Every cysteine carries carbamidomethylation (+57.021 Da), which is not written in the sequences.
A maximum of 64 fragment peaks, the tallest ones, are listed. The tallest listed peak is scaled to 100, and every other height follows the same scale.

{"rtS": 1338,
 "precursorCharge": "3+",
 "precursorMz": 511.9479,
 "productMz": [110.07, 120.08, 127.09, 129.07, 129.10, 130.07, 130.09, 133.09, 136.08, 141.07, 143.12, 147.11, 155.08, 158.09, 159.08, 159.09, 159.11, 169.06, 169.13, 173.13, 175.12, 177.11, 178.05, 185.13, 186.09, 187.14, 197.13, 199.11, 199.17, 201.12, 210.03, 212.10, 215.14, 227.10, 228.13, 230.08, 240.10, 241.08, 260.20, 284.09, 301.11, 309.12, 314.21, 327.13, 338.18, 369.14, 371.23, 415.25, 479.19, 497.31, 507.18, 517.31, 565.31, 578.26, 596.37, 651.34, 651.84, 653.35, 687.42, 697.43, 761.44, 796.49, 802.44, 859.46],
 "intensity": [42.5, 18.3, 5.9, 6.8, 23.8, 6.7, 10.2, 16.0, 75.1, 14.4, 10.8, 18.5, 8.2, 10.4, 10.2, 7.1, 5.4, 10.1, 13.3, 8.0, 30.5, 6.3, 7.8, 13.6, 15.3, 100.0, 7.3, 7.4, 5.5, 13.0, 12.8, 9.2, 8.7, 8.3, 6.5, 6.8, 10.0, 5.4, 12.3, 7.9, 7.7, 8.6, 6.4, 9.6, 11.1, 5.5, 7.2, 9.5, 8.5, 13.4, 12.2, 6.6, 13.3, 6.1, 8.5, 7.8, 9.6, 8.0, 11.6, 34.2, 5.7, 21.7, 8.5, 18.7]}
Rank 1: TLQEEHVTVAQLR(+10)
Confidence in the match: 99%
Modifications: a heavy SILAC label on R13; Formula: C59[13C]6H110N16[15N]4O22; Monoisotopic mass: 1532.8186 Da; Explained intensity: 33%; Bonds covered: 6 of 12; Protein: Plectin (Plec, Q9QXS1); Species: Mus musculus; Neutral mass: 1532.822 Da; Residues whose order the peaks leave open: T1-L2, Q3-H6, A10-L12
Ion assignments: 187.14 is a2, 110.07 is immonium H, 697.43 is y6, 796.49 is y7, 185.13 is y1, 497.31 is y4, 338.18 is HVT internal, 651.84 is y11-NH3++, 215.14 is b2, 596.37 is y5, 651.34 is y11-H2O++, 197.13 is b2-H2O, 371.23 is VTVA internal

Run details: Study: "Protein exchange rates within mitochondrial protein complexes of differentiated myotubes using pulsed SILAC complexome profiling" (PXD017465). The sample was obtained from Mus musculus. Conditions of this sample: strain: C2C12; material: differentiated myotubes, mitochondrial fraction; treatment: pulsed SILAC heavy arginine and lysine; time: 7 hours labelling. The digest was prepared with trypsin. Fragment spectra were generated by HCD and measured on Q Exactive.